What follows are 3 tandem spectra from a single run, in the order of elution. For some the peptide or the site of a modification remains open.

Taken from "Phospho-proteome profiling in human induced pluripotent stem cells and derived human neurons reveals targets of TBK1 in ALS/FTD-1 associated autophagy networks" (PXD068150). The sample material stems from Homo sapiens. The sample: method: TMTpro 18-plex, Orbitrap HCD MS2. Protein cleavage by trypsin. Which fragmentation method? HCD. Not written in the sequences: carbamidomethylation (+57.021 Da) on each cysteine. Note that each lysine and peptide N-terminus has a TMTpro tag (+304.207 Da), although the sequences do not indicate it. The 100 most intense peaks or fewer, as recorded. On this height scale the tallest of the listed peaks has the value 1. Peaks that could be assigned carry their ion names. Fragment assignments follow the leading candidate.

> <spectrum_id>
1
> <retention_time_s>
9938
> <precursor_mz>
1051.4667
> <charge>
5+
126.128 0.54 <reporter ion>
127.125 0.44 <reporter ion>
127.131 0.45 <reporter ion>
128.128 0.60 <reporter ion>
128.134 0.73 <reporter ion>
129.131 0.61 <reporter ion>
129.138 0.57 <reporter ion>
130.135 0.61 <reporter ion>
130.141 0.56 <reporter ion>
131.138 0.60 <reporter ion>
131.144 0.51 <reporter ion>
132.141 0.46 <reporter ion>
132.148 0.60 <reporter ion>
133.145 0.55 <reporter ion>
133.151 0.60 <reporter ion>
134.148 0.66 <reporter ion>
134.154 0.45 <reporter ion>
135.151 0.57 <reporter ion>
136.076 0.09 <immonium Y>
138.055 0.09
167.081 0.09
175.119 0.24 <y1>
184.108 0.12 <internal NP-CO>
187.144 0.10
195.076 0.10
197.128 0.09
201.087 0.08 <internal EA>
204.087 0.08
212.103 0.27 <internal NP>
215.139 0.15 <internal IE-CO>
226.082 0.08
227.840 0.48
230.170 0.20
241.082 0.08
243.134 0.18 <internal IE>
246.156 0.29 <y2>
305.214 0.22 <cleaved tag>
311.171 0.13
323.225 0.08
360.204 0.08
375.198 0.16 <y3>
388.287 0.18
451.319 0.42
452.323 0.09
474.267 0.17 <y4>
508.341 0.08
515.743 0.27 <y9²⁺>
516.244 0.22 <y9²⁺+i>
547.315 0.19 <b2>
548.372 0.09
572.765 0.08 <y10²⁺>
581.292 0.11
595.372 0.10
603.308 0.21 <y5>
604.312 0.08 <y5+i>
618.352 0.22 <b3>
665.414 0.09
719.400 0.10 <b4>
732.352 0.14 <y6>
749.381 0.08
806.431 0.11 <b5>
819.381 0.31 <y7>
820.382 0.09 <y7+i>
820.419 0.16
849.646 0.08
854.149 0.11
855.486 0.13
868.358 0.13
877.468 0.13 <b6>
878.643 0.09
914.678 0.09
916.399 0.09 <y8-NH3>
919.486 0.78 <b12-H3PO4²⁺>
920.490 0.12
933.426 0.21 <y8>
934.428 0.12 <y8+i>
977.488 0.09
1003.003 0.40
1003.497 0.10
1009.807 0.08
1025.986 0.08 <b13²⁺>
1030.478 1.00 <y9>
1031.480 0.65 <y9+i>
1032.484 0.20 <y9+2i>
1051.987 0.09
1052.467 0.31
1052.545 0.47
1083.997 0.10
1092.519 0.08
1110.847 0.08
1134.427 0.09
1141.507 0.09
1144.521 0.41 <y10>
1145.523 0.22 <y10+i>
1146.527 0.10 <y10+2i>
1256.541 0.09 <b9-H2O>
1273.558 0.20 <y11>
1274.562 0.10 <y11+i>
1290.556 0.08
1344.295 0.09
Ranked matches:
1. NQATSATS[+79.9663]EKDNDDDQS[+79.9663]DKGTYT[+79.9663]IELENPNSEEVEAR, probability 15%
2. NQATSATS[+79.9663]EKDNDDDQS[+79.9663]DKGT[+79.9663]YTIELENPNSEEVEAR, probability 15%
3. NQATSAT[+79.9663]SEKDNDDDQS[+79.9663]DKGTYT[+79.9663]IELENPNSEEVEAR, probability 10%
4. NQATSAT[+79.9663]SEKDNDDDQS[+79.9663]DKGT[+79.9663]YTIELENPNSEEVEAR, probability 10%
The peaks do not settle the modification site.

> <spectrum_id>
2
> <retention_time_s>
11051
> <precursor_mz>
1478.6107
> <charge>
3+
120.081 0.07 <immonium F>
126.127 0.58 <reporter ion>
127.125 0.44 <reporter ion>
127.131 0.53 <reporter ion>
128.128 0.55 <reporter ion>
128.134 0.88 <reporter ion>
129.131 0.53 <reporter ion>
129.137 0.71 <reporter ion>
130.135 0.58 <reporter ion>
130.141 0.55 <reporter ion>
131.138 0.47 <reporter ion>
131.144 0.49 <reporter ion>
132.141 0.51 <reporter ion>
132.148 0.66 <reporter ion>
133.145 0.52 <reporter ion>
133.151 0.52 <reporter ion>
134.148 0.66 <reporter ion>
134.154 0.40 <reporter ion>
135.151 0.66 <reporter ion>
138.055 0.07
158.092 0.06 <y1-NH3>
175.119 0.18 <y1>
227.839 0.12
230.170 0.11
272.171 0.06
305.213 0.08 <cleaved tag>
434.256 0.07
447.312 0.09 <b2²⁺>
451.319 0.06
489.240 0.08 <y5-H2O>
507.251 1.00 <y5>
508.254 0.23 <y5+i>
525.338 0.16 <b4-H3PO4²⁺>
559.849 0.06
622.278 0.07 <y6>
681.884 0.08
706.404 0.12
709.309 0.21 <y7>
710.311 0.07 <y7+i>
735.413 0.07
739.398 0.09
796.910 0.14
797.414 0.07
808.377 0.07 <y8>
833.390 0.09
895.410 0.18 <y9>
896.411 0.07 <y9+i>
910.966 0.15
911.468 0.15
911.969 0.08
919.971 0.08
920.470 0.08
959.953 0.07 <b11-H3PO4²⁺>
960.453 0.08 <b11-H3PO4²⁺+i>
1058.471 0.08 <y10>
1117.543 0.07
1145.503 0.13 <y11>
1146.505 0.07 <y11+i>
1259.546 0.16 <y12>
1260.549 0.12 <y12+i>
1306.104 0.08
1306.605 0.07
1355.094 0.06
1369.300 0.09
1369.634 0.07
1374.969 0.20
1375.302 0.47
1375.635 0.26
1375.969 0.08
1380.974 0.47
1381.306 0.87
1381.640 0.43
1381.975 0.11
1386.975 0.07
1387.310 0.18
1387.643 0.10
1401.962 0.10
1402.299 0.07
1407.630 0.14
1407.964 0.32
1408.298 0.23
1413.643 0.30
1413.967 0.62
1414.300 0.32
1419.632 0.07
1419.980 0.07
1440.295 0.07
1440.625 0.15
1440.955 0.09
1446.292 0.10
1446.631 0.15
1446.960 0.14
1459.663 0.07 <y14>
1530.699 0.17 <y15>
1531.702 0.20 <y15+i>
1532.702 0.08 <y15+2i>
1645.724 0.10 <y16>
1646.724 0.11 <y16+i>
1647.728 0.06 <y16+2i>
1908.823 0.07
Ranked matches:
1. KRSS[+79.9663]S[+79.9663]EDDDLDVES[+79.9663]DFDDASINSYSVSDGSTSR, probability 85%
2. KRS[+79.9663]SS[+79.9663]EDDDLDVES[+79.9663]DFDDASINSYSVSDGSTSR, probability 10%
The peaks do not settle the modification site.
Intensity explained: 63%
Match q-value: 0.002
Protein: Chromodomain-helicase-DNA-binding protein 4 (CHD4, Q14839)

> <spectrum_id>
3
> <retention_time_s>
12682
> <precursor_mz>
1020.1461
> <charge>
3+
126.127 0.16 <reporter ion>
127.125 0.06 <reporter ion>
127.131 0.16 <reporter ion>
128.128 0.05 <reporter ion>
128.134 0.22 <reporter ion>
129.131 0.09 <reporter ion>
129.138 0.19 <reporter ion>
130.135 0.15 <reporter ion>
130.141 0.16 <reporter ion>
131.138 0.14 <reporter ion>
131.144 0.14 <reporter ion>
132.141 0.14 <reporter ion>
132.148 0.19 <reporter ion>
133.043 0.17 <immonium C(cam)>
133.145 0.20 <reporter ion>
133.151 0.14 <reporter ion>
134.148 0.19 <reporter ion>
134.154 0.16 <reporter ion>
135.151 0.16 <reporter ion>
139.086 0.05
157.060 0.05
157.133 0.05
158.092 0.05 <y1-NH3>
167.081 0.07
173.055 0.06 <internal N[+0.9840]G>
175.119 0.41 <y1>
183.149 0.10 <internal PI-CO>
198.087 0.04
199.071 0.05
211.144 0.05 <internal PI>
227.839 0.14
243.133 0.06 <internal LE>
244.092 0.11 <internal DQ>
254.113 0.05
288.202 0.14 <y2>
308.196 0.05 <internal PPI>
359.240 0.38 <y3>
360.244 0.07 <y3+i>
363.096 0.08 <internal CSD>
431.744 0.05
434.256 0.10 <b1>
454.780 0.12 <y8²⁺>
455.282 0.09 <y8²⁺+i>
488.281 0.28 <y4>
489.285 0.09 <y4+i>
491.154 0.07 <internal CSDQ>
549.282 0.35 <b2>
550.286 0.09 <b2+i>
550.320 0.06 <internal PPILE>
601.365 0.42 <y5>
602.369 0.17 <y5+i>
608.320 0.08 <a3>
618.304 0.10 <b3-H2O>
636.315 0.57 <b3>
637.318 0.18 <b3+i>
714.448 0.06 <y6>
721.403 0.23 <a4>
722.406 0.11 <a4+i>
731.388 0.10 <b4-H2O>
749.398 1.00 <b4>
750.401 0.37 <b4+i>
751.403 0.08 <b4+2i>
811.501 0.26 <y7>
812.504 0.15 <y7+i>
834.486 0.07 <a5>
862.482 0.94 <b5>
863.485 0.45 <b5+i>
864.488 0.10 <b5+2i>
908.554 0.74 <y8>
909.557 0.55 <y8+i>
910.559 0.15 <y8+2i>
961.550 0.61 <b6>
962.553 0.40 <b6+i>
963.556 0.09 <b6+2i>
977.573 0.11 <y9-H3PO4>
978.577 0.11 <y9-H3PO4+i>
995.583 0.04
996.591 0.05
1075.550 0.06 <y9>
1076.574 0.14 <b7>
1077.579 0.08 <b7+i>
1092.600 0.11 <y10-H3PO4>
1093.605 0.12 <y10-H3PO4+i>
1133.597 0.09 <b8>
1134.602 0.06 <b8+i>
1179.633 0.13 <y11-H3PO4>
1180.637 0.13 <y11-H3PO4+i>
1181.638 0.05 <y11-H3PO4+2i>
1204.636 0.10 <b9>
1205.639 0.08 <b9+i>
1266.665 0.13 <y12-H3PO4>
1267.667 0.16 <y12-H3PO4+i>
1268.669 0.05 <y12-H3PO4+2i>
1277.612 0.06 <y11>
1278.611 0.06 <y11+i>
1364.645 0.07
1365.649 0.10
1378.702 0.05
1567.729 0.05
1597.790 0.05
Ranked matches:
1. EDSILVN[+0.9840]GACSDQSSDS[+79.9663]PPILEAIR, probability 90%
Intensity explained: 94%
Protein: DNA (cytosine-5)-methyltransferase 3B (DNMT3B, Q9UBC3)